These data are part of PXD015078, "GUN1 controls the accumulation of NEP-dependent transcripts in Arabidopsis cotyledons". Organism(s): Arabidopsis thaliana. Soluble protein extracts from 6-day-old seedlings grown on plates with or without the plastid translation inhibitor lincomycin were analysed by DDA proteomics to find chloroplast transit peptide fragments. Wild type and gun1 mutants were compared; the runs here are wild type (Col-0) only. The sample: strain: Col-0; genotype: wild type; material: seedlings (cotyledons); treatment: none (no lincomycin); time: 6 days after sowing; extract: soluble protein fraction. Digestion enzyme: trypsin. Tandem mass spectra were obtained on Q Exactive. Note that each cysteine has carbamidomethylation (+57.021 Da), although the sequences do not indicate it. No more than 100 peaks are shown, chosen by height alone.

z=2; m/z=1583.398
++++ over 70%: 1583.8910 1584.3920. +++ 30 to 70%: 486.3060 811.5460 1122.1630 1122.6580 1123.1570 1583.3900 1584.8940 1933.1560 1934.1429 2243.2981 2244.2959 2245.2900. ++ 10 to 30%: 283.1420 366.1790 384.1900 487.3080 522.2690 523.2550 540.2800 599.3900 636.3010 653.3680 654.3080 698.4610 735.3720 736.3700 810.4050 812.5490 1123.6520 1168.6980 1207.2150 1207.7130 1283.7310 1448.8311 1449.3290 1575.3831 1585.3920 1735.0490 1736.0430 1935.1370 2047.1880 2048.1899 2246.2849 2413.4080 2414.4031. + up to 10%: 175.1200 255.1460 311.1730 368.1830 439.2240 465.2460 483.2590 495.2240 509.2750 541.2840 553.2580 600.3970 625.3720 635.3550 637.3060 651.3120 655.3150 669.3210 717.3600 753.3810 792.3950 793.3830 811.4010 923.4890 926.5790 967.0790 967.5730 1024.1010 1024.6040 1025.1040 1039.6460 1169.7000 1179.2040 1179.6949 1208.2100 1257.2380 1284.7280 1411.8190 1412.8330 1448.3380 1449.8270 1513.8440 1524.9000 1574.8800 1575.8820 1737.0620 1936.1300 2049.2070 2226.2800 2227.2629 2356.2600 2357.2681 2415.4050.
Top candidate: [Acetyl]-VEPANTVGLPVNPTPLLKDELDIVIPTIR, 0.99
Intensity explained: 90%
Bonds covered: 22 of 28
Source protein: UDP-arabinopyranose mutase 2 (RGP2, Q9LFW1)
Species: Arabidopsis thaliana
Observed mass: 3164.781 Da
Order not shown by the fragments: V1-E2, P10-V11, P13-T14, P15-L16, P26-I28
Marked peaks: y1 (175.12) | y4 (486.31) | y5 (599.39) | y6 (698.46) | y7 (811.55) | y8 (926.58) | y9 (1039.65) | y10 (1168.70) | y11 (1283.73) | y12 (1411.82) | y13 (1524.90) | y15 (1735.05) | y17 (1933.16) | y17++ (967.08) | y18 (2047.19) | y18++ (1024.10) | y20 (2243.30) | y20++ (1122.16) | y22 (2413.41) | y22++ (1207.22) | y27++ (1448.34) | b3 (368.18) | b4 (439.22) | b5 (553.26) | b6 (654.31) | b7 (753.38) | b8 (810.41) | b9 (923.49) | y20-NH3 (2226.28) | b6-H2O (636.30) | b7-H2O (735.37) | b8-H2O (792.40) | b8-NH3 (793.38) | parent-NH3++ (1574.88) | parent++ (1583.39) | int PAN (283.14) | int PVN (311.17) | int PANT (384.19) | int PANTV (483.26) | int PVNPT (509.28) | int PANTVG (540.28) | y4 isotope (487.31) | int PANTVG isotope (541.28) | y5 isotope (600.40) | b6-H2O isotope (637.31) | b6 isotope (655.32) | b7-H2O isotope (736.37) | b8 isotope (811.40) | y7 isotope (812.55) | y17++ isotope (967.57) | y18++ isotope (1024.60) | y18++ 2nd isotope (1025.10) | y20++ isotope (1122.66) | y20++ 2nd isotope (1123.16) | y20++ 3rd isotope (1123.65) | y10 isotope (1169.70) | y22++ isotope (1207.71) | y22++ 2nd isotope (1208.21) | y11 isotope (1284.73) | y12 isotope (1412.83) | y27++ isotope (1448.83) | y27++ 2nd isotope (1449.33) | y27++ 3rd isotope (1449.83) | parent-NH3++ isotope (1575.38) | parent-NH3++ 2nd isotope (1575.88) | parent++ isotope (1583.89) | parent++ 2nd isotope (1584.39) | parent++ 3rd isotope (1584.89) | y15 isotope (1736.04) | y17 isotope (1934.14) | y17 2nd isotope (1935.14) | y17 3rd isotope (1936.13) | y18 isotope (2048.19) | y18 2nd isotope (2049.21) | y20 isotope (2244.30) | y20 2nd isotope (2245.29) | y20 3rd isotope (2246.28) | y22 isotope (2414.40) | y22 2nd isotope (2415.41)